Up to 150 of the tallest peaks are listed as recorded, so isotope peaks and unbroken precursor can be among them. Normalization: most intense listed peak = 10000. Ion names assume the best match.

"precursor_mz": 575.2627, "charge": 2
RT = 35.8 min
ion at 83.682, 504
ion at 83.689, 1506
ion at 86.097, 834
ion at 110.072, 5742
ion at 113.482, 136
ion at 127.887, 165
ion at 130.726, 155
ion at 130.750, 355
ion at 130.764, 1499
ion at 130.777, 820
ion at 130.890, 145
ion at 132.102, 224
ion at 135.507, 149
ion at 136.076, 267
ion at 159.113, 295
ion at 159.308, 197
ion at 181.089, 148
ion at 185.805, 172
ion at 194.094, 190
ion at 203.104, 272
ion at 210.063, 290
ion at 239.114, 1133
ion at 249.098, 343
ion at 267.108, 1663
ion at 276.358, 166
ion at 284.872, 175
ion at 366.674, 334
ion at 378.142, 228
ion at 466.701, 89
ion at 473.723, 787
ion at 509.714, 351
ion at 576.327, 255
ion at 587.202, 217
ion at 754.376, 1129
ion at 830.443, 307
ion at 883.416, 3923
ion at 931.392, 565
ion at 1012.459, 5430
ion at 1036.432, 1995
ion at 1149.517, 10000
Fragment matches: 132.102 (y(1)) | 754.376 (y(6)) | 883.416 (y(7)) | 1012.459 (y(8)) | 267.108 (b(2)) | 931.392 (b(7)) | 509.714 (b(8)(2+)) | 249.098 (b(2)-H2O) | 378.142 (b(3)-H2O) | 239.114 (a(2)) | 1149.517 (p) | 86.097 (Imm-L/I) | 110.072 (Imm-H) | 136.076 (Imm-Y)
Assignment: HEESREYSL [99%]
Modifications: none
Molecular formula: C48H72N14O19
Calculated mass: 1148.5098 Da
Matched intensity: 74%
Backbone bonds with an ion: 5 of 8
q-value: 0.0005

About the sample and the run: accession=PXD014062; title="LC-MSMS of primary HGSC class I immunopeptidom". Sample: Homo sapiens. Sample details: material: ovarian tumor tissue; clinical group: high-grade serous ovarian carcinoma; extract: MHC class I immunoprecipitated peptides (W6/32). The peptides under study were measured in the absence of a protease digestion step. The spectra were recorded on Q Exactive HF.